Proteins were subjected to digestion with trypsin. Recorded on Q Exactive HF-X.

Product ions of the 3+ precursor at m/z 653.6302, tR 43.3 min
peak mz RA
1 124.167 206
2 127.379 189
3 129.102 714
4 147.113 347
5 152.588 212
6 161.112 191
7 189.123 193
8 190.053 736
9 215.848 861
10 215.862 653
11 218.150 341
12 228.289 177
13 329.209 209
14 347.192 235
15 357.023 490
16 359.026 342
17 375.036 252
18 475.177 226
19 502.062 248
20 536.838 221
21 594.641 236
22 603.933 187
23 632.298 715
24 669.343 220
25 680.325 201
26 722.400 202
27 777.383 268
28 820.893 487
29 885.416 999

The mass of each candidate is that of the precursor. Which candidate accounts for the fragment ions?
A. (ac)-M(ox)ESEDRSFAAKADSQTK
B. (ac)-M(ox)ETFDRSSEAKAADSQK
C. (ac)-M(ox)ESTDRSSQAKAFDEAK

The peptide is (ac)-M(ox)ESTDRSSQAKAFDEAK (C). Count of matched b and y ions: 5 for A, 4 for B and 9 for C.

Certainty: confident, 99%
Peaks accounted for: y1 147.113, y2 218.150, y3 347.192, y6 680.325, y12 2+ 669.343, y14 2+ 777.383, y15 2+ 820.893, y16 2+ 885.416, b1 190.053, y1-H2O 129.102, precursor-CH4SO 3+ 632.298